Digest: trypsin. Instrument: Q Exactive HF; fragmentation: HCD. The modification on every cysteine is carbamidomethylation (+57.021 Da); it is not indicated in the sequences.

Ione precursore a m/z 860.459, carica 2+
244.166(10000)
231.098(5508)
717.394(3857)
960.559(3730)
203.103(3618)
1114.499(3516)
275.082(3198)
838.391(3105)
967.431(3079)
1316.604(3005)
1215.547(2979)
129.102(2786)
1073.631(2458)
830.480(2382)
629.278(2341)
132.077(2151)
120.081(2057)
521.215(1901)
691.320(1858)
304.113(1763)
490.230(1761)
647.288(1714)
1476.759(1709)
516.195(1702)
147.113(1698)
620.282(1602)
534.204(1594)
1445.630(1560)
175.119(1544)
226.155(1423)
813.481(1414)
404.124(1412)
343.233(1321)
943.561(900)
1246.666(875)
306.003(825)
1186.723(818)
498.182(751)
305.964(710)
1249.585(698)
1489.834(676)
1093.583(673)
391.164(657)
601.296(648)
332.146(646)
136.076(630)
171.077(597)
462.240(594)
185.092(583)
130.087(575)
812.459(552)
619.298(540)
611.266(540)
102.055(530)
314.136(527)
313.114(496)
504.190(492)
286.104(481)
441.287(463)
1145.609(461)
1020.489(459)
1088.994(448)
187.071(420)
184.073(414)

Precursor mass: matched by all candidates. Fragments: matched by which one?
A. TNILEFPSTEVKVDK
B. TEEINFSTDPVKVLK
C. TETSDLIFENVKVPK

(C)
b and y ions matched to peaks: 1 for A, 3 for B and 14 for C.

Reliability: secure
Identified fragments: 102.055: imm(E), 120.081: imm(F), 129.102: y1-18, 130.087: y1-17, 147.113: y1, 203.103: a2, 226.155: y2-18, 231.098: b2, 244.166: y2, 286.104: int. TSD-18, 304.113: int. TSD, 314.136: b3-18, 332.146: b3, 343.233: y3, 391.164: int. FEN, 490.230: int. FENV, 516.195: b5-18, 534.204: b5, 619.298: a6, 629.278: b6-18, 647.288: b6, 813.481: y7, 960.559: y8, 1073.631: y9, 1186.723: y10, 1249.585: b11, 1476.759: b13, 1489.834: y13